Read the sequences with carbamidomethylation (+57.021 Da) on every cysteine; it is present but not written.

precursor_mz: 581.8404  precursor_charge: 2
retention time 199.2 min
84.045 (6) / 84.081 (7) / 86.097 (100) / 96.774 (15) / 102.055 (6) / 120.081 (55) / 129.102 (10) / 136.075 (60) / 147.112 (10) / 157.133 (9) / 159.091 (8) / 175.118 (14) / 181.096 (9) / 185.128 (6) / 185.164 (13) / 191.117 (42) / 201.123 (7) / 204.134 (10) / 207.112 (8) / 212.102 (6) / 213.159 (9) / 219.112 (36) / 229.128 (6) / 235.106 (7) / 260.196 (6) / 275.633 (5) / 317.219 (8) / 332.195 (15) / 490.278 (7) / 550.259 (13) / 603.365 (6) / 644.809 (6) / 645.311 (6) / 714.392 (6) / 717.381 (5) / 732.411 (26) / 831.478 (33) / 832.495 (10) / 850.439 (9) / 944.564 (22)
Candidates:
#1 AFIVELTELK	very high
Mods: none; Formula: C55H91N11O16; Monoisotopic mass: 1161.6645 Da; Precursor mass error: +1.5 ppm; Share of listed intensity explained: 63%; Neutral mass: 1161.666 Da
Assigned peaks:
mz,ion
84.045,Imm-E-H2O
84.081,Imm-K-NH3
86.097,Imm-L/I
102.055,Imm-E
120.081,Imm-F
129.102,y(1)-H2O
147.112,y(1)
185.164,int. IV-CO
191.117,a(2)
213.159,int. IV
219.112,b(2)
260.196,y(2)
332.195,b(3)
603.365,y(5)
732.411,y(6)
831.478,y(7)
944.564,y(8)

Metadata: The sample: organism: Synechococcus; treatment: cyanophage infection. The proteins were cleaved with trypsin. The instrument was Q Exactive, and the fragmentation method was HCD.